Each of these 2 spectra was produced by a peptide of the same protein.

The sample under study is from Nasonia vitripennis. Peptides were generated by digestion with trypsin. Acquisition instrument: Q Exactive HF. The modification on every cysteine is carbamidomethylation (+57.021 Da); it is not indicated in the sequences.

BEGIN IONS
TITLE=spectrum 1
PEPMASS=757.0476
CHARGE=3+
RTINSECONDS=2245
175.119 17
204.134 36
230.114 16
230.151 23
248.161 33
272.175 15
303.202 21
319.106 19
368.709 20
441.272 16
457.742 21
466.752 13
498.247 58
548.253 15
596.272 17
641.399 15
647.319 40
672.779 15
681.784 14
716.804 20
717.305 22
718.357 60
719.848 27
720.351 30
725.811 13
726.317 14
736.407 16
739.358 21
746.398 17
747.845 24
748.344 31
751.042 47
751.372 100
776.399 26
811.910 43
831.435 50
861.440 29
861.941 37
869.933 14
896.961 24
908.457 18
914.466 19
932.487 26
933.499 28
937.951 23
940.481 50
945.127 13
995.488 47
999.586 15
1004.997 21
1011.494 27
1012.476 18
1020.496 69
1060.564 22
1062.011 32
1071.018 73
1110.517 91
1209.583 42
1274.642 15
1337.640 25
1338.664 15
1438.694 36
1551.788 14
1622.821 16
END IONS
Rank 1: KTCSAVALTQVDSGDRANFTK
Confidence: firm
Marked peaks: y(2) at 248.161, y(6) at 736.407, y(6) 2+ at 368.709, y(8) at 908.457, y(9) at 995.488, y(9) 2+ at 498.247, y(10) at 1110.517, y(11) at 1209.583, y(12) at 1337.640, y(13) at 1438.694, y(13) 2+ at 719.848, y(14) at 1551.788, y(14) 2+ at 776.399, y(15) at 1622.821, y(15) 2+ at 811.910, y(16) 2+ at 861.440, y(17) 2+ at 896.961, y(18) 2+ at 940.481, y(19) 2+ at 1020.496, y(20) 2+ at 1071.018, b(2) at 230.151, b(5) at 548.253, b(6) at 647.319, b(7) at 718.357, b(8) at 831.435, b(9) at 932.487, b(9) 2+ at 466.752, b(12) at 1274.642, b(18) 2+ at 937.951, b(19) 2+ at 1011.494, b(20) 2+ at 1062.011, b(9)-H2O at 914.466, b(9)-H2O 2+ at 457.742, p-H2O 3+ at 751.042, p-NH3 3+ at 751.372, int. TQ at 230.114, int. CSA at 319.106, y(13) 2+ isotope at 720.351, y(16) 2+ isotope at 861.941

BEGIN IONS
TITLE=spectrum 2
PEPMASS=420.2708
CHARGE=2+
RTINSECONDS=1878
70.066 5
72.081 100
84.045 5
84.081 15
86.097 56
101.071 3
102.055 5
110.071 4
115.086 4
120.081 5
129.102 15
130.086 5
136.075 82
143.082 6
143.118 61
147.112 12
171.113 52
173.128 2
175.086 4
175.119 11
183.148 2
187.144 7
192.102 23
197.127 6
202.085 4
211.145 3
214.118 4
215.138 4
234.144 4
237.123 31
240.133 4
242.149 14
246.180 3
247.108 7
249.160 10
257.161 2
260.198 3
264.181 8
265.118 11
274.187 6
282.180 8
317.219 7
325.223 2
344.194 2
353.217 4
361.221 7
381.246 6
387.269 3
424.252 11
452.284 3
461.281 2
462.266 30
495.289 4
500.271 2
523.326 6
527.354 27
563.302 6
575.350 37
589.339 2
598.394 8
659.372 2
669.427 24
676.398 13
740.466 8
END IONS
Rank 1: VAAAPLAVK
Confidence: firm
Marked peaks: y(1) at 147.112, y(2) at 246.180, y(3) at 317.219, y(5) at 527.354, y(5) 2+ at 264.181, y(6) at 598.394, y(7) at 669.427, y(8) at 740.466, b(2) at 171.113, b(3) at 242.149, b(6) at 523.326, y(1)-H2O at 129.102, y(1)-NH3 at 130.086, a(2) at 143.118, int. AA-CO at 115.086, int. AA at 143.082, int. PL-CO at 183.148, int. PL at 211.145, int. AAA at 214.118, int. AAP at 240.133, int. APL at 282.180, int. AAPL at 353.217, imm(P) at 70.066, imm(V) at 72.081, imm(K-NH3) at 84.081, imm(L/I) at 86.097
Further peaks fit a co-eluting peptide: YTITSVR, charge 2, m/z 420.23; its peaks: y(1) at 175.119, b(2) at 265.118, y(2) at 274.187, y(3) at 361.221, y(4) at 462.266, y(5) at 575.350, y(6) at 676.398

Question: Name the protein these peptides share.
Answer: 60S ribosomal protein L7a (A0A7M6UVP5).

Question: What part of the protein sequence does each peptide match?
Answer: VAAAPLAVK (14-22), KTCSAVALTQVDSGDRANFTK (199-219).

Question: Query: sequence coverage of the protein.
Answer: 11% (30 of 268 residues).